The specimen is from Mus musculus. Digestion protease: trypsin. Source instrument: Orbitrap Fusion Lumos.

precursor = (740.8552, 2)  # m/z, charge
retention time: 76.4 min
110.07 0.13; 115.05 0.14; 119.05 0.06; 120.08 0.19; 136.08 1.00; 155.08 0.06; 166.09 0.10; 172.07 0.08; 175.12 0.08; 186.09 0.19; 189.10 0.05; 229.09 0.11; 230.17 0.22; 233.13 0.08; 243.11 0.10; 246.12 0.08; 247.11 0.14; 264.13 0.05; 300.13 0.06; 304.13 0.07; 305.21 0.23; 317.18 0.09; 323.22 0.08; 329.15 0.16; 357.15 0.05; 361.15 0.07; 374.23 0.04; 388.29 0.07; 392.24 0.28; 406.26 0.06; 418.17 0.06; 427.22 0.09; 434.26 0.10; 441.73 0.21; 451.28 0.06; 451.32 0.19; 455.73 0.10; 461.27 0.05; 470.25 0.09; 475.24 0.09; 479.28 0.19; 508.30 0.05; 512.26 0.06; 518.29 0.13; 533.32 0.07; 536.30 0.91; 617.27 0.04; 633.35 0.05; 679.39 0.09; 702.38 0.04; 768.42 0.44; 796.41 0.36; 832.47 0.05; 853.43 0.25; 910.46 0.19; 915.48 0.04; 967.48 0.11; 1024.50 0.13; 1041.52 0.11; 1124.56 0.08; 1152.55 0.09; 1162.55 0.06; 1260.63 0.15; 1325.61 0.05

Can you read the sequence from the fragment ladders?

For the precursor at m/z 740.8552 in charge state 2+, the neutral mass is 1479.696 Da.

The b series is read from the N-terminus and starts from a proton (1.007):
b1 392.24: +391.23 = S with the terminal +304.21
b2 479.28: +87.04 = S
b3 536.30: +57.02 = G
b4 633.35: +97.05 = P
b5 796.41: +163.06 = Y
b6 853.43: +57.02 = G
b7 910.46: +57.03 = G
b8 967.48: +57.02 = G
b9 1024.50: +57.02 = G
b10 1152.55: +128.05 = Q
Delta (MH+ - H2O - last b): 310.14 = maybe F + Y; order not shown

These singly charged ions give only part of the sequence: (tmtpro)-SSGPYGGGGQ{310.14}.

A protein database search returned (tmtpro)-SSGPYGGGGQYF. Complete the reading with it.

310.14: YF, 310.132 by calculation
The peptide's calculated mass is 1479.695 Da.

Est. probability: 0.99
Fragment ions:
internal GG 115.05
imm F 120.08
imm Y 136.08
internal GP 155.08
y1 166.09
internal GGG 172.07
internal GQ 186.09
internal GGGG 229.09
internal GGQ 243.11
internal GGGQ 300.13
intact tag 305.21
y2 329.15
b1 392.24
a2 451.28
b2-H2O 461.27
b2 479.28
a3 508.30
b3-H2O 518.29
b3 536.30
b4 633.35
a5 768.42
b5 796.41
b6 853.43
b7 910.46
b8 967.48
b9 1024.50
a10 1124.56
b10 1152.55